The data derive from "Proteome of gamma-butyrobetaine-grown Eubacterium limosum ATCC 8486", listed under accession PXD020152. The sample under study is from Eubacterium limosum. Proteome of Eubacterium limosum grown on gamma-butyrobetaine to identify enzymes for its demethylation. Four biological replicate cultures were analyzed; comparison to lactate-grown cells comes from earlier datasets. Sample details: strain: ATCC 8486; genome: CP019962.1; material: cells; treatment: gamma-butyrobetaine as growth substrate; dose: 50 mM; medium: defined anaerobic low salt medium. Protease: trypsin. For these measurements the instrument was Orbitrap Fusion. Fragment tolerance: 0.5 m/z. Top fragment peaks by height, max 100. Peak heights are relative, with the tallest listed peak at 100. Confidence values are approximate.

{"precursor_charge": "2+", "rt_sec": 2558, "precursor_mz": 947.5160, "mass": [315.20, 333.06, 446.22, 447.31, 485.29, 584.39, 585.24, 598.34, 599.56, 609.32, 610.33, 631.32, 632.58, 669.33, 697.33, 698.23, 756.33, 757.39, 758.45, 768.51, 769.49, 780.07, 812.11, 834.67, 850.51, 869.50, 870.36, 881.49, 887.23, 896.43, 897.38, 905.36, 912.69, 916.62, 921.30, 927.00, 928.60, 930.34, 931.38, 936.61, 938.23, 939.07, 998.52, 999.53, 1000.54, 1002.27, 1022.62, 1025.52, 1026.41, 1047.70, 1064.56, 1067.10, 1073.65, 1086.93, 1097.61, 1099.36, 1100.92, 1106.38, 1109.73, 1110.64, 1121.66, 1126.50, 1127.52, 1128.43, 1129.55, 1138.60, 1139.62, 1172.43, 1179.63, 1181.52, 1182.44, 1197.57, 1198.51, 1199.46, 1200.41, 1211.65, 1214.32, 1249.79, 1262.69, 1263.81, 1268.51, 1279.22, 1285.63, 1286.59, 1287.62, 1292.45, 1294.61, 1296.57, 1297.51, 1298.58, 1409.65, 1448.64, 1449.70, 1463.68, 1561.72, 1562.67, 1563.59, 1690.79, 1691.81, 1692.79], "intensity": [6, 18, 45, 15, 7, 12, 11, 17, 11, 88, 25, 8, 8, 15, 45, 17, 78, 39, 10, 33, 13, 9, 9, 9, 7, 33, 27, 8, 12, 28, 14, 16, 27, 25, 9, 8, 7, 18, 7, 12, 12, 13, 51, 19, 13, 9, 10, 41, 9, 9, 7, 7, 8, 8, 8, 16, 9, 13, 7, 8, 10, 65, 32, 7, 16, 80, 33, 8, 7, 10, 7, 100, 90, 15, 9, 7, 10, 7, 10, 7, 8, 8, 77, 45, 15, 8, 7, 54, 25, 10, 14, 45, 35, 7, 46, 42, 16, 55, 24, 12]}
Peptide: LLEELVAQELFYLEGK
Confidence in the match: almost certain, 99%
Also possible: none in contention
Monoisotopic mass: 1893.0135 Da
Error: +2.1 ppm
Matched intensity: 71%
Cleavages seen: 12 of 15
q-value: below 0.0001
Fragment annotation: 315.20: y3-18; 333.06: y3; 446.22: y4; 447.31: y4 M+1; 485.29: b4; 598.34: b5; 609.32: y5; 610.33: y5 M+1; 669.33: a6; 697.33: b6; 698.23: b6 M+1; 756.33: y6; 757.39: y6 M+1; 768.51: b7; 769.49: b7 M+1; 834.67: y14^2; 869.50: y7; 896.43: b8; 897.38: b8 M+1; 998.52: y8; 999.53: y8 M+1; 1025.52: b9; 1026.41: b9 M+1; 1126.50: y9; 1127.52: y9 M+1; 1138.60: b10; 1139.62: b10 M+1; 1179.63: y10-18; 1197.57: y10; 1198.51: y10 M+1; 1285.63: b11; 1286.59: b11 M+1; 1296.57: y11; 1297.51: y11 M+1; 1409.65: y12; 1448.64: b12; 1449.70: b12 M+1; 1561.72: b13; 1562.67: b13 M+1; 1690.79: b14; 1691.81: b14 M+1